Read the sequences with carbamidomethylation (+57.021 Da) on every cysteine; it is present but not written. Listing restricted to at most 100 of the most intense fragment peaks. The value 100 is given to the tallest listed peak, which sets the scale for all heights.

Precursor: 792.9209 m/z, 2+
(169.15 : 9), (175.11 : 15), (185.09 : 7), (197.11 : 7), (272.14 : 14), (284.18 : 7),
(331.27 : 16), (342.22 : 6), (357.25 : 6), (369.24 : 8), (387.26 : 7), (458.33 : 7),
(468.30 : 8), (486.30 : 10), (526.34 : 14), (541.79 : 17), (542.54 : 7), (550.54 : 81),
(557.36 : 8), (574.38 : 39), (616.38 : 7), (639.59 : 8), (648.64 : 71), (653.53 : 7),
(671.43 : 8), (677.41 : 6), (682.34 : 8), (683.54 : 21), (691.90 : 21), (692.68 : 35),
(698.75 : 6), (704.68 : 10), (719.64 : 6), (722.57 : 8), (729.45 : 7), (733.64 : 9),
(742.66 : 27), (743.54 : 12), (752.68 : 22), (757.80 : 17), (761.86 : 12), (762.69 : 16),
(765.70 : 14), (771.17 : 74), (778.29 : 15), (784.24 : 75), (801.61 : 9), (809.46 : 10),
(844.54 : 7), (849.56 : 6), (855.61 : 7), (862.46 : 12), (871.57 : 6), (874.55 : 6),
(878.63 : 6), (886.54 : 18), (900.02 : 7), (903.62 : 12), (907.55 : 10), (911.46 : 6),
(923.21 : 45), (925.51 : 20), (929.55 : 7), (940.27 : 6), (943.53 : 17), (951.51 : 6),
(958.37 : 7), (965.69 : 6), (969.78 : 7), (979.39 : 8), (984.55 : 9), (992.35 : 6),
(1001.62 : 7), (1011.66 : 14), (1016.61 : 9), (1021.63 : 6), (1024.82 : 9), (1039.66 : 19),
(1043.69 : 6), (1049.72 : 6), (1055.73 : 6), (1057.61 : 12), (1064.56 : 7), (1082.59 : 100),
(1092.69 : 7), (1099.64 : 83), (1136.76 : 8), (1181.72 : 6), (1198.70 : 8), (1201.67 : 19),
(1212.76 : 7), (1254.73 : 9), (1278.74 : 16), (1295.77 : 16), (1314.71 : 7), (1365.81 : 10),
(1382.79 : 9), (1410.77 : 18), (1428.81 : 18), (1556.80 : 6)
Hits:
1. TTSPVPVLTDNERR	99%
Mods: none
Formula: C66H113N21O24
Intensity explained: 51%
Bonds covered: 9 of 13
Order taken from the database: P6-V7, L8-D10, N11-E12
Peak assignments: 175.11 [a_2 or y_1]; 185.09 [b_2-H2O]; 272.14 [b_3-H2O]; 331.27 [y_2]; 369.24 [b_4-H2O]; 387.26 [b_4]; 458.33 [a_5]; 468.30 [b_5-H2O]; 486.30 [b_5]; 550.54 [y_9++]; 557.36 [y_4-NH3]; 574.38 [y_4]; 639.59 [y_11-H2O++]; 648.64 [y_11++]; 671.43 [y_5-H2O]; 682.34 [b_7]; 691.90 [y_12++]; 742.66 [y_13++]; 784.24 [parent-H2O++]; 878.63 [b_9-H2O]; 886.54 [y_7-NH3]; 903.62 [y_7]; 984.55 [y_8-H2O]; 1011.66 [b_10]; 1082.59 [y_9-NH3]; 1099.64 [y_9]; 1181.72 [y_10-NH3]; 1198.70 [y_10]; 1254.73 [b_12]; 1278.74 [y_11-NH3]; 1295.77 [y_11]; 1365.81 [y_12-NH3]; 1382.79 [y_12]; 1410.77 [b_13]

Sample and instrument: Conditions of this sample: run type: fraction series; organism: Candidatus Nanohaloarchaeum antarcticus with Halorubrum lacusprofundi (enrichment co-culture); material: cells (whole cell protein extract); extract: SDS-PAGE gel slice, in-gel trypsin digest; fraction: gel slice 52-95 kDa. Digestion enzyme: trypsin. Data were collected on Orbitrap Fusion Lumos. MS2 resolution: low (0.5 m/z tolerance).